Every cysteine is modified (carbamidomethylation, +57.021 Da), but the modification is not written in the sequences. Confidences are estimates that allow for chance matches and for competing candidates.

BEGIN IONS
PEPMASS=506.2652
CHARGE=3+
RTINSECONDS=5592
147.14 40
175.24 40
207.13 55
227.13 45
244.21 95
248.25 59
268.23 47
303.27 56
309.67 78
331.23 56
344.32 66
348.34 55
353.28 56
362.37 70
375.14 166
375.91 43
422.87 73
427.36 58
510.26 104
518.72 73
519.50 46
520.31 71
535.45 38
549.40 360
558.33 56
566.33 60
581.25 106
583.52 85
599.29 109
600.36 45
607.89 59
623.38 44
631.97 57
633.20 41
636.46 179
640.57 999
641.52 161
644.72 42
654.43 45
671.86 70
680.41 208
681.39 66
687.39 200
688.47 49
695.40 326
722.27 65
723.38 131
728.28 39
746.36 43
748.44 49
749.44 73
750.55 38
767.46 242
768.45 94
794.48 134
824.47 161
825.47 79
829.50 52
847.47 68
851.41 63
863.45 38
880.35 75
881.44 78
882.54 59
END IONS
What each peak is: y1 +R (175.24) | y2 +Q (303.27) | y4 +FV (549.40) | y5 +S (636.46) | y6 +S (723.38) | y6++ (362.37) | b5 (566.33) | b6 +E (695.40) | b6++ (348.34) | b7 +V (794.48) | b8 +S (881.44) | b10++ +SF (558.33) | b11++ +V (607.89) | b12++ +Q (671.86) | b8-H2O (863.45)
Proposed sequence: THDLVEVSSFVQR
Posterior probability: 0.99
Calculated monoisotopic mass: 1515.7682 Da
Precursor error: +3.7 ppm
Bonds covered: 8 of 12
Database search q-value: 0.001
Protein match: 5'-nucleosidase (B9G79_14285, A0A1Z3NDJ6)
Protein's organism: Bdellovibrio bacteriovorus
Order not shown by the fragments: T1-V5

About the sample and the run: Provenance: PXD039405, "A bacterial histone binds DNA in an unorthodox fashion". Protease used: trypsin. Ions fragmented via CID. Fragments were measured at unit resolution, so match them within 0.5 m/z.